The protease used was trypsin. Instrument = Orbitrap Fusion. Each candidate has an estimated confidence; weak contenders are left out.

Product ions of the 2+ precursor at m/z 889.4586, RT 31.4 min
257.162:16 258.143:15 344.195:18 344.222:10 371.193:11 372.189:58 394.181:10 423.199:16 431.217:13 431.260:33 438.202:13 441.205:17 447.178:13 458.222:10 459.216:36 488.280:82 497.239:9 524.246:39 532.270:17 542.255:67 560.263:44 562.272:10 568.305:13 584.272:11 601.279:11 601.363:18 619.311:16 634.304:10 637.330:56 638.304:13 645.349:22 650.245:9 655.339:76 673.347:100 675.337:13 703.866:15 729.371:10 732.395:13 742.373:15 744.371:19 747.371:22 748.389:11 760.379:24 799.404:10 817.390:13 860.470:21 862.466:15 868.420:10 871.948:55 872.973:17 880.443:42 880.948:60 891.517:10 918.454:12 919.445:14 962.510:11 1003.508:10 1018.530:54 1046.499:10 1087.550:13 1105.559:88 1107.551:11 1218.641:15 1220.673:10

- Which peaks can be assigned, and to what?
  y2-NH3 258.14 | b5 372.19 | y4 431.26 | b6-H2O 441.21 | b6 459.22 | y5 488.28 | a7 532.27 | b7-H2O 542.26 | b7 560.26 | y6 601.36 | a8 645.35 | b8-H2O 655.34 | b8 673.35 | y14++ 703.87 | y7 732.40 | b9-H2O 742.37 | y15++ 747.37 | b9 760.38 | b10 817.39 | y8 860.47 | precursor-H2O++ 880.44 | precursor-NH3++ 880.95 | b11 918.45 | y10 1018.53 | b12 1046.50 | y11-H2O 1087.55 | y11 1105.56 | y12 1218.64

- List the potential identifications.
  GGGLSSTISGTQMLGGVQK, 0.99

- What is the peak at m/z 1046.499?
  That peak, m/z 1046.499, is b12: the first 12 residues (GGGLSSTISGTQ), charge 1+.

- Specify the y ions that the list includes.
  y4, y5, y6, y7, y8, y10, y11, y12, y14 and y15.